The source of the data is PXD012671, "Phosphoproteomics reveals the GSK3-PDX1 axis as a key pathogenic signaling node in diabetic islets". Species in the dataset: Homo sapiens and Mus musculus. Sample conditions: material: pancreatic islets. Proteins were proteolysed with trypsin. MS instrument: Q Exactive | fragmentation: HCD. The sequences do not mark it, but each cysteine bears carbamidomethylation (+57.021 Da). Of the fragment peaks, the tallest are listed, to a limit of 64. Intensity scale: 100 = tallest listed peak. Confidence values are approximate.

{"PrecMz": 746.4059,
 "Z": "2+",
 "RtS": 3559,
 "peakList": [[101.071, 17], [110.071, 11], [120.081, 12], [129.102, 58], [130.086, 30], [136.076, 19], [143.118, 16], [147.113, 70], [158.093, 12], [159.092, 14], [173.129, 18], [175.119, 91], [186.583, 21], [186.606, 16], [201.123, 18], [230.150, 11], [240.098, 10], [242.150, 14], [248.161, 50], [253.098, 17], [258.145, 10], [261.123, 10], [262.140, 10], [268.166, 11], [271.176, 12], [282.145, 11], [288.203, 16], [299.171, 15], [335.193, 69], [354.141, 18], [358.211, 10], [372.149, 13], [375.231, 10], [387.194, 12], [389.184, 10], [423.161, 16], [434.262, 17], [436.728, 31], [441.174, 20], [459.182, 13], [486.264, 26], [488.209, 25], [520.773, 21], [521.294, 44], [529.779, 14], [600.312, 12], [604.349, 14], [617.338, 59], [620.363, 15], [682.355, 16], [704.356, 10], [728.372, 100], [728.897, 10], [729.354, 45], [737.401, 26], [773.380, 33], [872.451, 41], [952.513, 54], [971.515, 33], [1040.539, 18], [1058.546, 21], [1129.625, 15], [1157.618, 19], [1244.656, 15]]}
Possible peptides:
#1 SREDLTAVVSVSTK: 0.99
Modified residues: none; Chemical formula: C62H110N18O24; Monoisotopic mass: 1490.7940 Da; From protein: Tight junction protein 2 (TJP2, Q9UDY2); Species: Homo sapiens; Precursor neutral mass: 1490.797 Da; Stretches of unproven order: S1-D4, L5-A7
What each peak is:
ion	m/z
y1	147.113
y2	248.161
y3	335.193
y4	434.262
y5	521.294
y6	620.363
b4	488.209
b7	773.380
b7++	387.194
b8	872.451
b8++	436.728
b9	971.515
b9++	486.264
b10	1058.546
b10++	529.779
b11	1157.618
b12	1244.656
y1-H2O	129.102
y1-NH3	130.086
y2-H2O	230.150
b10-H2O	1040.539
b10-H2O++	520.773
a11	1129.625
precursor-H2O++	737.401